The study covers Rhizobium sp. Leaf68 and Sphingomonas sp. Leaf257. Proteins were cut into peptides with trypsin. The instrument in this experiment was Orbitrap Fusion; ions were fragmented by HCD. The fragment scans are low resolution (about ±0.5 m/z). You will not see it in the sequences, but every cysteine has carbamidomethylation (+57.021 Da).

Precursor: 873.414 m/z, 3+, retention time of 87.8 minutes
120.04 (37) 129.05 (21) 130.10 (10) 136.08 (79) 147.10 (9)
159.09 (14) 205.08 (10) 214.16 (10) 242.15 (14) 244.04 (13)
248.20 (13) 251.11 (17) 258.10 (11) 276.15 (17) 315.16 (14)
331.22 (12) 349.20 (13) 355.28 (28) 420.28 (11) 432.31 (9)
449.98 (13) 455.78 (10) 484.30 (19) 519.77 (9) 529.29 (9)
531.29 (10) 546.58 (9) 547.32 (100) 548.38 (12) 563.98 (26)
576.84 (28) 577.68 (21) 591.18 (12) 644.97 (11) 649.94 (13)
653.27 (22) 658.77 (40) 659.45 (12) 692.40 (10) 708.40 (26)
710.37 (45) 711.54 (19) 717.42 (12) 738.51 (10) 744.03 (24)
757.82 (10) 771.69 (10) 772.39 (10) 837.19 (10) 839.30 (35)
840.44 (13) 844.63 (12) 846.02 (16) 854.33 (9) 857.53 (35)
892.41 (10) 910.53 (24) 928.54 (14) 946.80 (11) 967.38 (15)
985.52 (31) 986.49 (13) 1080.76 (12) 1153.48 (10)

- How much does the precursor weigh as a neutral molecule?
  Computed: 2617.220 Da. Method: (m/z − 1.00728) × 3.

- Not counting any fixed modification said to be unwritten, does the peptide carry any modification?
  No, nothing to report.

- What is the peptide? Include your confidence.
  HLAMEAGEAGADYVAFGAFYPTTTK
Confidence in the match: confident, 99%

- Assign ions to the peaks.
  y(5) 547.32, immonium Y 136.08, y(6) or b(7) 710.37, b(13) 2+ 658.77, immonium F 120.04, b(8) 839.30, y(7) 857.53, y(9) 985.52, b(14) 2+ 708.40, b(9) or y(8)-H2O 910.53, b(15) 2+ 744.03, b(6) 653.27, y(1)-H2O 129.05, b(10) 2+ 484.30, b(2) 251.11, b(17) 2+ or y(16)-H2O 2+ 846.02, b(10) 967.38, y(8) 928.54, b(13)-H2O 2+ 649.94, y(3) 349.20, y(2) 248.20, b(8) isotope 840.44, y(9) isotope 986.49, y(3)-H2O 331.22, y(5) isotope 548.38, b(8) 2+ 420.28, b(9) 2+ 455.78, b(12) 1153.48, b(9)-H2O 892.41, y(6)-H2O or b(7)-H2O 692.40, y(4)-H2O 432.31, y(1) 147.10, b(11) 2+ 519.77, y(5)-H2O 529.29

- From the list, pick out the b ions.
  b2, b6, b8, b9, b10, b11, b12, b13, b14 and b15.

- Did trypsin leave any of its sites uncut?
  The peptide contains none.

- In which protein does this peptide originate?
  Thiamine-phosphate synthase (thiE, A0A7W7K0W1, Sphingomonas kyeonggiensis), residues 137 to 161 (shared; other genes: 1).